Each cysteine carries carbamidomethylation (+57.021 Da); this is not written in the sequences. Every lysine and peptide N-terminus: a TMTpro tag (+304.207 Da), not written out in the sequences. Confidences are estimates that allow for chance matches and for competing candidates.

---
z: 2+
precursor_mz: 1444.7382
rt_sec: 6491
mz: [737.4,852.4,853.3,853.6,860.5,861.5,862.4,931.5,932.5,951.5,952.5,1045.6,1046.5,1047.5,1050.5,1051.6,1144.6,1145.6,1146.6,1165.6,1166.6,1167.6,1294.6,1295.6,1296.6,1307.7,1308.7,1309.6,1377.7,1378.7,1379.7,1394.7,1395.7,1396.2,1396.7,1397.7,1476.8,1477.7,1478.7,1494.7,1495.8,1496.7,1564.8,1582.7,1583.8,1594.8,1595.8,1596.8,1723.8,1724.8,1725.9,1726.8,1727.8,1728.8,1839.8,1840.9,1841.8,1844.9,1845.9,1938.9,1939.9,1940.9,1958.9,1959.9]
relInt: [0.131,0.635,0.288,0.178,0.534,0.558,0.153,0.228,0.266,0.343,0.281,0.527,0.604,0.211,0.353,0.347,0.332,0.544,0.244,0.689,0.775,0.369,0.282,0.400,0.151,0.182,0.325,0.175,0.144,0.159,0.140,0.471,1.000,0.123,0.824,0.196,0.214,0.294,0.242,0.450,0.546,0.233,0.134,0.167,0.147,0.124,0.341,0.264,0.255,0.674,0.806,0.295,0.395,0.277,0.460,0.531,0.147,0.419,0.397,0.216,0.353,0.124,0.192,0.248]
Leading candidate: GVFEDVVDETVSYVNAPLFAQER
Conf.: 99%
Alternative assignments: none in contention
Formula: C124[13C]7H199N29[15N]2O42
Calculated monoisotopic mass: 2887.4564 Da
Mass error: +1.9 ppm
Explained intensity: 35%
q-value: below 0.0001
Measured neutral mass: 2887.462 Da
Annotated peaks:
860.5	y7
931.5	y8
1045.6	y9
1144.6	y10
1307.7	y11
1394.7	y12
1594.8	y14
1723.8	y15
737.4	b4
852.4	b5
951.5	b6
1050.5	b7
1165.6	b8
1294.6	b9
1395.7	b10
1494.7	b11
853.6	y15-H2O²⁺
1378.7	b10-NH3
1377.7	b10-H2O or y12-NH3
1476.8	b11-H2O or y13-NH3
853.3	b5+i
1379.7	b10-NH3+i

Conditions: The origin of the sample is Streptomyces formicae. Sample details: material: whole-cell biomass; medium: SFM agar; time: 5 days growth. Proteins were subjected to digestion with trypsin. The instrument was Orbitrap Eclipse, and the fragmentation method was CID. The fragment scans are low resolution (about ±0.5 m/z).